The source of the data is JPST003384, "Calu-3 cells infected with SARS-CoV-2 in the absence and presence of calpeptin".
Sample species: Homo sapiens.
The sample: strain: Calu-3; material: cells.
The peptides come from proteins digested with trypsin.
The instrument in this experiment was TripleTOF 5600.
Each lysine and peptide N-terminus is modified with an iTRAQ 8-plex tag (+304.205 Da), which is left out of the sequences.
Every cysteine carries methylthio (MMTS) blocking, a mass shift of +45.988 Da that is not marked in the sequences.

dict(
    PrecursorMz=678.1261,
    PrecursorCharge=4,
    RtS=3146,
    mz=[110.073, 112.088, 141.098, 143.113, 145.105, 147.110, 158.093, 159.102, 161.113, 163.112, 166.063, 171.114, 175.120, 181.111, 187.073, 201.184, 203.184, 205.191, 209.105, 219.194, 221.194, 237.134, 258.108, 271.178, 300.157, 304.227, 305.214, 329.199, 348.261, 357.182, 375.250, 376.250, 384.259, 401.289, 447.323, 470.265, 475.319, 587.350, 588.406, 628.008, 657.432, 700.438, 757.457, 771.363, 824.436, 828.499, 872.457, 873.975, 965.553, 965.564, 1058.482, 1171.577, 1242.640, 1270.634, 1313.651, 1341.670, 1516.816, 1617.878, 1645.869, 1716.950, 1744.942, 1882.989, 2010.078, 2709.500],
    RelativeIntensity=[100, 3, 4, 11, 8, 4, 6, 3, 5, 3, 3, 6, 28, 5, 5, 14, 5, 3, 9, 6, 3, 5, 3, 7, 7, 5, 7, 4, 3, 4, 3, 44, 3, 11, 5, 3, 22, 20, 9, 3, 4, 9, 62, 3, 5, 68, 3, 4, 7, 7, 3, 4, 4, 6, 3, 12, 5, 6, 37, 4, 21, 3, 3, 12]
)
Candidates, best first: {"AVLSAEQLRDEEVHAGLGELLR": "99%"}
Modified residues: only the fixed ones | Formula: C110[13C]7H197N34[15N]O38 | Error: -0.4 ppm | Share of listed intensity explained: 78% | Bonds covered: 12 of 21 | From protein: Serpin H1 (SERPINH1, P50454) | Residues: 95-116 | Neutral mass: 2708.475 Da
Fragment assignments: 110.073 = H immonium; 112.088 = R-NH3 immonium; 158.093 = y1-NH3; 171.114 = GL internal; 175.120 = y1; 187.073 = GE internal; 209.105 = HA internal; 237.134 = VH internal; 258.108 = EQ internal; 271.178 = y2-NH3; 300.157 = LGE internal; 305.214 = tag ion; 348.261 = a1; 376.250 = b1; 384.259 = y3-NH3; 401.289 = y3; 447.323 = a2; 475.319 = b2; 587.350 = y5; 588.406 = b3; 628.008 = b14 3+; 657.432 = b4-H2O; 700.438 = y6; 757.457 = y7; 828.499 = y8; 965.553 = y9; 1516.816 = b11; 1617.878 = a12; 1645.869 = b12; 1716.950 = a13; 1744.942 = b13; 2010.078 = b16; 2709.500 = precursor